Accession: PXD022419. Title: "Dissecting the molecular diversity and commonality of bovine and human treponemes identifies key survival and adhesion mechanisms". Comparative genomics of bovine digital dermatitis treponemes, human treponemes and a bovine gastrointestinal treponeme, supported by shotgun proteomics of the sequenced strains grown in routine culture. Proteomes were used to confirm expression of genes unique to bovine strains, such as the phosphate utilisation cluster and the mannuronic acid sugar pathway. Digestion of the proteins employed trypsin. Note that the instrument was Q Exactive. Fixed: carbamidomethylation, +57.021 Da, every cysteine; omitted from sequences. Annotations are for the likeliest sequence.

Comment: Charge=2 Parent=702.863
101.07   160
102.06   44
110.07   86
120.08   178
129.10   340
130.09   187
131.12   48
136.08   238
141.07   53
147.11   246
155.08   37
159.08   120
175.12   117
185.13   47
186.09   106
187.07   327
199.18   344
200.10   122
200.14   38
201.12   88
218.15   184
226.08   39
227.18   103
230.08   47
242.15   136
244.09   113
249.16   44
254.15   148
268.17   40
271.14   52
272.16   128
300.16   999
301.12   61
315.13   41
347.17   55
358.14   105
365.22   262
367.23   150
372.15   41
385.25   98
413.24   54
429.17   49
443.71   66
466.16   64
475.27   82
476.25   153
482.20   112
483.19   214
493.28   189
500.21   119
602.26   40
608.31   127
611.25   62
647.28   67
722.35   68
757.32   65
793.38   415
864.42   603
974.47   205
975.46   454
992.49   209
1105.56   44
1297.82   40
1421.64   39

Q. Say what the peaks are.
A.
147.11 → y1 +K
218.15 → y2 +A
365.22 → y3 +F
493.28 → y4 +Q
608.31 → y5 +D
722.35 → y6 +N
793.38 → y7 +A
864.42 → y8 +A
992.49 → y9 +Q
1105.56 → y10 +I
187.07 → b2 +AD
300.16 → b3 +L
413.24 → b4 +I
129.10 → y1-18
130.09 → y1-17
200.14 → y2-18
201.12 → y2-17
475.27 → y4-18
476.25 → y4-17
974.47 → y9-18
975.46 → y9-17
159.08 → a2
272.16 → a3
385.25 → a4
186.09 → AN internal
199.18 → LI-28 internal
200.10 → QA internal
227.18 → LI internal
230.08 → ND internal
242.15 → IQ internal
244.09 → DQ internal
271.14 → QAA internal
301.12 → AND internal
347.17 → QFA internal
358.14 → NDQ internal
372.15 → AAND internal
429.17 → ANDQ internal
101.07 → imm(Q)
120.08 → imm(F)

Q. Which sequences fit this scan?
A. ADLIQAANDQFAK
Posterior probability: 0.99
Next best: nothing close

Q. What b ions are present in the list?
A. b2, b3 and b4.